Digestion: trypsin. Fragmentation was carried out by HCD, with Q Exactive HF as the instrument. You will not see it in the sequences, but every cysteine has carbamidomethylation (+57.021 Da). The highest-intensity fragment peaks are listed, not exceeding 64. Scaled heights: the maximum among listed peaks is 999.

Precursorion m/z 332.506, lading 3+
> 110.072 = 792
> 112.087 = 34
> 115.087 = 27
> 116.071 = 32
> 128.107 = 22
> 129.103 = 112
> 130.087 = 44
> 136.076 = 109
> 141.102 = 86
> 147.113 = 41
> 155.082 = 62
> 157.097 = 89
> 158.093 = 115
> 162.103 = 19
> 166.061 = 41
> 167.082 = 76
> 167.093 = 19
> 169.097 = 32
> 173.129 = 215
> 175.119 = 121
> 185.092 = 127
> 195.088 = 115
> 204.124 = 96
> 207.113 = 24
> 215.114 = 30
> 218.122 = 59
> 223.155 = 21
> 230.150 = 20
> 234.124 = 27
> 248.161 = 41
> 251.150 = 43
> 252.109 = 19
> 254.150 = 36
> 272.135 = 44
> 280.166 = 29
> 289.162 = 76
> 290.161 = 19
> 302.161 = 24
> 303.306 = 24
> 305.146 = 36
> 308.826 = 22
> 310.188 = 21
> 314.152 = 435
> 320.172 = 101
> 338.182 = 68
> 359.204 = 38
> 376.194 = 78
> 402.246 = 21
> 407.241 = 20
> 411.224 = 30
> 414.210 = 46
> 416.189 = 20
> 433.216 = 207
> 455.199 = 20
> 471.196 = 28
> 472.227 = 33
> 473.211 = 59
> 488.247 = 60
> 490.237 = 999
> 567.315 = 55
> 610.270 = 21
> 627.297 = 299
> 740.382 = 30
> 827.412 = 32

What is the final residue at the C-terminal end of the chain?
Arginine, symbol R.

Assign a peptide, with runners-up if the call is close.
1. APSIHGGSGGR: 99%

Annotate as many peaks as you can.
y1 (175.119) | y3 (289.162) | y4 (376.194) | y5 (433.216) | y6 (490.237) | y7 (627.297) | y7 2+ (314.152) | y8 (740.382) | y9 (827.412) | y9 2+ (414.210) | y10 3+ (308.826) | b2 (169.097) | y1-NH3 (158.093) | y2-NH3 (215.114) | y3-NH3 (272.135) | y5-NH3 (416.189) | y6-H2O (472.227) | y6-NH3 (473.211) | y7-NH3 (610.270) | y7-H2O 2+ (305.146) | a2 (141.102) | internal-PS-CO (157.097) | internal-PS-H2O (167.082) | internal-HG-CO (167.093) | internal-PS (185.092) | internal-HG (195.088) | internal-IH-CO (223.155) | internal-IH (251.150) | internal-HGG (252.109) | internal-SIH-H2O (320.172) | internal-SIH (338.182) | Imm-H (110.072) | Imm-R-NH3 (112.087)